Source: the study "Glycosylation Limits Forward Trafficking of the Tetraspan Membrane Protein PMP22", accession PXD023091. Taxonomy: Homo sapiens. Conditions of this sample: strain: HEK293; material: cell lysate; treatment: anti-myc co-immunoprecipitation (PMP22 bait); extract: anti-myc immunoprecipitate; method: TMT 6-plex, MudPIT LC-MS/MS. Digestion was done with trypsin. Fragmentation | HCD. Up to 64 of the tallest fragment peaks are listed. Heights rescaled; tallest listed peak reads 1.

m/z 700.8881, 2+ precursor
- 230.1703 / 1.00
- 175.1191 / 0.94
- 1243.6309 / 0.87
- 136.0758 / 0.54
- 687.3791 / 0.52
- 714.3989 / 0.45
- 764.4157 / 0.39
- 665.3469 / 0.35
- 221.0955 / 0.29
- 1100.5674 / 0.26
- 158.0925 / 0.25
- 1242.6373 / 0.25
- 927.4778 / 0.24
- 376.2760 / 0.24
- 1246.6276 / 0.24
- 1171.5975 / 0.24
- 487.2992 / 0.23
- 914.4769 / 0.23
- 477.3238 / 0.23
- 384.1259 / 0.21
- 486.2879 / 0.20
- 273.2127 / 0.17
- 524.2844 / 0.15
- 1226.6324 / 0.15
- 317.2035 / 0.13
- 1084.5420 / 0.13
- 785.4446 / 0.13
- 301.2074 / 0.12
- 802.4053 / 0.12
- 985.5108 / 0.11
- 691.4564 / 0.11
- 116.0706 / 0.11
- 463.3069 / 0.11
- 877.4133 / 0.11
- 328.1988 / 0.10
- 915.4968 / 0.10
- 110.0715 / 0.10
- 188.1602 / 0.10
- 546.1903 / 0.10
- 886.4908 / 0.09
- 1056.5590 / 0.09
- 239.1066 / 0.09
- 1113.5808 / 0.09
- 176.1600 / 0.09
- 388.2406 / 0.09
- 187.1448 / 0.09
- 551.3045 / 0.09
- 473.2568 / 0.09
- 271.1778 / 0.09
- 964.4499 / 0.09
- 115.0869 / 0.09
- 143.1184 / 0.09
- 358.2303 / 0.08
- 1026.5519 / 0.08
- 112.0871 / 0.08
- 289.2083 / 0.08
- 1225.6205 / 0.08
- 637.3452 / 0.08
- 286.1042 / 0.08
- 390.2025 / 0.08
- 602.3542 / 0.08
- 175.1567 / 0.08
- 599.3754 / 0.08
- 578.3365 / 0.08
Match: (tmt)-AGQLDAEAAGLR
Match confidence: 0.99
PTMs: a TMT 6/10/11-plex tag on the N-terminus | Elemental formula: C56[13C]4H102N17[15N]O20 | Theoretical neutral mass: 1399.7622 Da | Protein match: Leucine zipper putative tumor suppressor 2 (LZTS2, Q9BRK4) | Order not shown by the fragments: none
Explained peaks:
intact tag 230.1703
y1 175.1191
y7 687.3791
b5 714.3989
y11 1100.5674
y1-NH3 158.0925
y5 487.2992
b7 914.4769
b3 486.2879
a1 273.2127
b6 785.4446
b1 301.2074
y8 802.4053
b8 985.5108
y3-NH3 328.1988
y9 915.4968
b9 1056.5590
b10 1113.5808
y2-NH3 271.1778
b2 358.2303
Imm-R-NH3 112.0871
b4 599.3754